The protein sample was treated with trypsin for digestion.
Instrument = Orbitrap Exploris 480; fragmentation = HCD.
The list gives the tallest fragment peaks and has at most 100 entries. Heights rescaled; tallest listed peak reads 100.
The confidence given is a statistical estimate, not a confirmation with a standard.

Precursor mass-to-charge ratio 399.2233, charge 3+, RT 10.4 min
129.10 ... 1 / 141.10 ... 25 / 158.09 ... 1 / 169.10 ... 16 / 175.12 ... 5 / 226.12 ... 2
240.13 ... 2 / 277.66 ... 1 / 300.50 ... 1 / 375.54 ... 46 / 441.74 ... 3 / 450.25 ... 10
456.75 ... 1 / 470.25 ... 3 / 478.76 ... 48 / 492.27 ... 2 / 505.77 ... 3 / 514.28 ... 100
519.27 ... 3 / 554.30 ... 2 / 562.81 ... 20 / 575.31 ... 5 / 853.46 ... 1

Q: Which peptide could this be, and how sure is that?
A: APAGPARPTTTR
Reliability: 0.99
Other contenders: nothing close

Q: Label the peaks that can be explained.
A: {"y10^2": 514.28, "y9^2": 478.76, "y11^3": 375.54, "a2": 141.10, "y11^2": 562.81, "b2": 169.10, "y8^2": 450.25, "y5": 575.31, "y1": 175.12, "y8-NH3^2": 441.74, "y9-NH3^2": 470.25, "y10-NH3^2": 505.77, "int PAG": 226.12, "b3": 240.13, "y1-NH3": 158.09}